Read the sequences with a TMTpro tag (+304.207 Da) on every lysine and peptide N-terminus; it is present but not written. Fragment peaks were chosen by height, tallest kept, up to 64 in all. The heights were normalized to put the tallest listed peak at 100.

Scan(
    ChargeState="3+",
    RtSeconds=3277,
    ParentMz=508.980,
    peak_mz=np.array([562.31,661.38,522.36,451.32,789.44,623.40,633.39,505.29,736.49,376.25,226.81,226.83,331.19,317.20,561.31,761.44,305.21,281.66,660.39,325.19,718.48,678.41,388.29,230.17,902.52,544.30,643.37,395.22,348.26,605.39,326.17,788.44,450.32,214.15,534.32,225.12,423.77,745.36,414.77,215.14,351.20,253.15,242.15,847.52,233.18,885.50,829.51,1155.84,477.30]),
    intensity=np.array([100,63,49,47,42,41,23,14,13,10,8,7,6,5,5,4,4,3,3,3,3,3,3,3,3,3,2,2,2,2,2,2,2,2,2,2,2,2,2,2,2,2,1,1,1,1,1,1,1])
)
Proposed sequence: AQ[Deamidated]GVQLTAK
Conf.: 99%
Monoisotopic mass: 1523.9168 Da; Matched intensity: 86%; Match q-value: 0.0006; Order taken from the database: none
Assigned peaks: 451.32 -> y1, 522.36 -> y2, 623.40 -> y3, 736.49 -> y4, 376.25 -> b1, 505.29 -> b2, 562.31 -> b3, 661.38 -> b4, 789.44 -> b5, 902.52 -> b6, 605.39 -> y3-H2O, 718.48 -> y4-H2O, 847.52 -> y5-NH3, 423.77 -> y5-H2O^2, 544.30 -> b3-H2O, 643.37 -> b4-H2O, 885.50 -> b6-NH3, 348.26 -> a1, 477.30 -> a2, 534.32 -> a3, 633.39 -> a4, 761.44 -> a5, 214.15 -> internal-QL-CO, 215.14 -> internal-LT, 242.15 -> internal-QL, 305.21 -> intact tag

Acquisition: Proteins were digested with trypsin. Which instrument? Orbitrap Fusion Lumos.